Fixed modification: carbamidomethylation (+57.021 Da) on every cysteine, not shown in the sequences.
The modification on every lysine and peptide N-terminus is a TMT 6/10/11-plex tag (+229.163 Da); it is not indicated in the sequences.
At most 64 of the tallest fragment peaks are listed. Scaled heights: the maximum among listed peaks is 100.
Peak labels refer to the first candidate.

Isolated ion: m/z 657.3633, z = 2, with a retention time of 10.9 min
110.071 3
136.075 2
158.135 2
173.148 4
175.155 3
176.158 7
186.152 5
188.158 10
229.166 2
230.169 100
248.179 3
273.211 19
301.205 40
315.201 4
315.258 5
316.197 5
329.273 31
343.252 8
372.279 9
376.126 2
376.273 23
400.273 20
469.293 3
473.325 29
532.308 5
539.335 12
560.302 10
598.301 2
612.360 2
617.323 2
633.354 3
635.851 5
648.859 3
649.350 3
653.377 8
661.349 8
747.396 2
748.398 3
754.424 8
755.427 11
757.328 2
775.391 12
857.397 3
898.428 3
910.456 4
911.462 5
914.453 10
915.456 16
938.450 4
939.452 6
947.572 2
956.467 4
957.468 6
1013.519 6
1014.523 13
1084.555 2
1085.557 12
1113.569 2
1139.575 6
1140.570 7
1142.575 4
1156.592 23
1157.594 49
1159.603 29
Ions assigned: {"230.169": "tag ion", "301.205": "b1", "376.273": "y1", "400.273": "b2", "273.211": "a1", "539.335": "y2", "775.391": "b5", "560.302": "b3", "914.453": "y5", "372.279": "a2", "653.377": "y3", "754.424": "y4", "661.349": "b4", "1013.519": "y6", "532.308": "a3", "938.450": "b6", "910.456": "a6", "633.354": "a4", "376.126": "internal-CTN", "747.396": "a5", "136.075": "Y immonium"}
Proposed peptides:
1. AVCTNYK (prob. 99%)
Mods: only the fixed ones | Elemental formula: C52[13C]8H98N12[15N]2O16S | Precursor mass error: -7.2 ppm | Share of listed intensity explained: 47% | Bonds covered: 6 of 6 | Precursor neutral mass: 1312.712 Da | Residues whose order the peaks leave open: none

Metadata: Cleaved with trypsin. Method used for fragmentation: HCD.